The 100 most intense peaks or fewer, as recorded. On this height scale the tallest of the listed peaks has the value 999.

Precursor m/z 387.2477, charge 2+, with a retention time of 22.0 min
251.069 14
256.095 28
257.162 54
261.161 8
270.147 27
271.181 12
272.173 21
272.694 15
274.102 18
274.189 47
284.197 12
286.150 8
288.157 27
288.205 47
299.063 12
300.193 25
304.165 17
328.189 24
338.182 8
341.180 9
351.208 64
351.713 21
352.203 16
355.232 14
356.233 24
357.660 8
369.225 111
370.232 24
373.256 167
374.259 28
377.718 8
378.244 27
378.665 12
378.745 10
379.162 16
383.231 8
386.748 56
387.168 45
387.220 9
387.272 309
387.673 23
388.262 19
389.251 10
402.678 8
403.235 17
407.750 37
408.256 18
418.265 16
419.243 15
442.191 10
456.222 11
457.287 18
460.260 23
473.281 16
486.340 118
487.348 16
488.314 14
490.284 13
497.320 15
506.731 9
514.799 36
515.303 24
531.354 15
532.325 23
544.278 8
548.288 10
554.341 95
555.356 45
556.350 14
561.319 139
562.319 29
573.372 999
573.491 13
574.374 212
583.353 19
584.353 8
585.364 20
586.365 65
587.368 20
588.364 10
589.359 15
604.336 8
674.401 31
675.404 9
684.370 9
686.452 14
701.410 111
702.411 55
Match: SLSLVVR
Conf.: 0.99
PTMs: none; Precursor mass error: +0.2 ppm; Intensity explained: 48%; Protein's organism: Myxococcus xanthus; Order not fixed by the main ion series: V6-R7
Marked peaks: 257.16 -> y2-NH3; 270.15 -> b3-H2O; 274.19 -> y2; 288.16 -> b3; 300.19 -> internal SLV; 356.23 -> y3-NH3; 373.26 -> y3; 374.26 -> y3 isotope; 378.24 -> prec-H2O++; 378.75 -> prec-H2O++ isotope; 383.23 -> b4-H2O; 486.34 -> y4; 487.35 -> y4 isotope; 555.36 -> y5-H2O; 556.35 -> y5-NH3; 573.37 -> y5; 574.37 -> y5 isotope; 686.45 -> y6

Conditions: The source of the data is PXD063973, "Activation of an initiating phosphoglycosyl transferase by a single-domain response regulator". Sample origin: Myxococcus xanthus DK 1622. The study asks how the phosphorylated single-domain response regulator EpsW activates exopolysaccharide biosynthesis in Myxococcus xanthus. It compares whole-cell proteomes of an epsW deletion mutant and wild type, and uses MiniTurbo proximity labelling (mTurbo-EpsW versus an sfGFP-mTurbo control) in wild type, difE and difD difG mutant backgrounds to find EpsW interaction partners. Experimental condition: strain: DK1622 background; material: cells. The protease here was trypsin. Fragmentation by HCD; spectra measured on Orbitrap Exploris 480.